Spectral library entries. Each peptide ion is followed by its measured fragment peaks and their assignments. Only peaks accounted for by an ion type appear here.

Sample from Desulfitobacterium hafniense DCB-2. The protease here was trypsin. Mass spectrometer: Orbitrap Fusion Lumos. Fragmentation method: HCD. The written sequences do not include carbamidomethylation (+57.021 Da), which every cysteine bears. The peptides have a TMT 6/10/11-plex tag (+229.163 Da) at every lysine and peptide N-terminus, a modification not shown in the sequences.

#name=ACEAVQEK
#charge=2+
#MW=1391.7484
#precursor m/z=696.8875
133.044	2 Imm-C(cam)
230.172	100 whole tag
258.111	2 int QE
262.088	2 int CE-CO
273.215	23 a1
290.083	8 int CE
301.210	27 b1
361.121	13 int CEA
376.279	36 y1
433.247	14 a2
460.190	2 int CEAV
461.242	23 b2
487.312	3 y2-H2O
505.323	26 y2
562.291	28 a3
590.286	58 b3
615.372	4 y3-H2O
616.356	10 y3-NH3
633.329	16 a4
633.383	40 y3
661.324	75 b4
687.883	7 precursor-H2O++
688.376	7 precursor-NH3++
732.398	17 a5
732.452	24 y4
760.393	54 b5
803.490	27 y5
860.457	7 a6
888.453	35 b6
914.523	3 y6-H2O
932.533	11 y6
989.501	6 a7
1017.496	27 b7
1075.542	2 y7-NH3
1092.566	26 y7
How sure: 0.99

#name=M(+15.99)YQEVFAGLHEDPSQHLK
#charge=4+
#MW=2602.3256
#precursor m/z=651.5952
110.072	86 Imm-H
120.082	43 Imm-F
136.077	8 Imm-Y
223.158	8 int LH-CO
230.173	24 whole tag
249.101	12 int HE-H2O
251.153	12 int LH
267.112	16 int HE
276.137	9 int FAG
308.175	10 int GLH
313.717	22 y3++
364.129	16 int HED-H2O
369.233	6 y4-NH3++
376.280	90 y1
377.210	17 b1
379.213	8 int QHL
382.140	39 int HED
421.263	7 y5++
450.215	7 int PSQH
469.790	41 y6++
476.277	11 b2-CH4SO
489.366	100 y2
540.276	21 b2
604.337	21 b3-CH4SO
626.426	46 y3
660.357	24 y9++
668.336	24 b3
733.380	61 b4-CH4SO
737.460	8 y4-NH3
745.411	9 y11++
780.929	10 y12++
797.379	64 b4
832.450	33 b5-CH4SO
833.401	12 b12++
841.519	7 y5
854.464	8 y13++
896.449	35 b5
938.573	51 y6
979.520	14 b6-CH4SO
1043.519	8 b6
1050.558	10 b7-CH4SO
1053.601	13 y7
1107.580	22 b8-CH4SO
1171.579	10 b8
1182.645	9 y8
1220.665	12 b9-CH4SO
1284.664	7 b9
How sure: 0.99

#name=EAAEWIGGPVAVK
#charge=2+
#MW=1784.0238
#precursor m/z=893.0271
159.093	6 Imm-W
169.135	5 int PV-CO
197.130	2 int PV
212.104	2 int GGP
230.172	42 whole tag
268.167	4 int PVA
272.126	2 int AAE
311.174	4 int GGPV
325.189	2 int IGGP
331.221	14 a1
359.216	31 b1
376.279	40 y1
402.259	10 a2
430.254	31 b2
458.207	2 int AAEW
473.297	10 a3
475.349	24 y2
501.292	36 b3
546.386	31 y3
602.340	21 a4
630.335	100 b4
645.456	2 y4
742.509	19 y5
788.421	28 a5
798.405	2 b5-H2O
799.531	18 y6
816.416	64 b5
856.553	51 y7
884.021	2 precursor-H2O++
901.506	6 a6
929.501	28 b6
969.638	17 y8
986.523	17 b7
1015.550	3 a8
1043.545	28 b8
1140.598	2 b9
1155.719	11 y9
1211.672	5 a10
1239.667	9 b10
1284.763	5 y10
1310.706	7 b11
1355.799	4 y11
1409.773	3 b12
1426.837	3 y12
How sure: 0.99

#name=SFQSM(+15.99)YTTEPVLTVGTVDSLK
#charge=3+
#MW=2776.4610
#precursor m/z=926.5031
120.081	9 Imm-F
136.077	43 Imm-Y
230.172	100 whole tag
376.279	64 y1
411.265	9 int PVLT
464.274	16 b2
489.364	14 y2
576.396	49 y3
592.335	18 b3
679.366	30 b4
691.424	26 y4
790.493	10 y5
826.402	44 b5
873.529	17 y6-H2O
891.543	12 y6
930.551	12 y7-H2O
948.563	49 y7
989.466	24 b6
1090.519	12 b7
1148.684	14 y9
1256.607	20 b9-CH4SO
1320.607	29 b9
How sure: 0.99

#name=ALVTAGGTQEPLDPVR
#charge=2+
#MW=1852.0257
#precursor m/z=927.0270
158.094	2 y1-NH3
169.135	7 int PV-CO
175.120	20 y1
197.130	6 int PV
230.115	1 int TQ
230.172	21 whole tag
257.163	3 y2-NH3
258.110	1 int QE
273.214	11 a1
274.189	1 y2
301.210	27 b1
326.173	5 int PLD
353.232	4 y3-H2O
354.216	12 y3-NH3
371.243	100 y3
386.300	8 a2
414.295	27 b2
469.244	3 y4-NH3
485.369	4 a3
486.271	1 y4
513.364	17 b3
586.418	1 a4
596.402	3 b4-H2O
614.412	12 b4
657.455	1 a5
667.438	3 b5-H2O
679.382	3 y6-NH3
685.450	6 b5
696.408	12 y6
742.471	5 b6
799.493	5 b7
825.452	1 y7
872.546	1 a8
882.531	1 b8-H2O
900.541	4 b8
1000.605	1 a9
1010.590	1 b9-H2O
1028.600	4 b9
1111.580	1 y10
1129.649	2 a10
1157.644	8 b10
1168.602	5 y11
1239.639	4 y12
1340.688	8 y13
1439.756	5 y14
1482.806	3 b13
1552.839	3 y15
How sure: 0.99

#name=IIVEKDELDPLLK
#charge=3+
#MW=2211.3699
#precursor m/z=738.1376
102.056	5 Imm-E
183.150	5 int PL-CO
211.145	9 int PL
230.172	94 whole tag
315.262	26 a1
343.257	30 b1
376.279	59 y1
456.342	24 b2
489.364	26 y2
555.412	11 b3
578.876	17 b6++
602.450	11 y3
643.398	15 b7++
684.455	6 b4
699.502	100 y4
699.938	5 b8++
757.454	72 b9++
814.534	9 y5
935.568	5 y12++
1156.749	4 b6
1513.897	5 b9
1514.902	8 b9 iso1
How sure: 0.99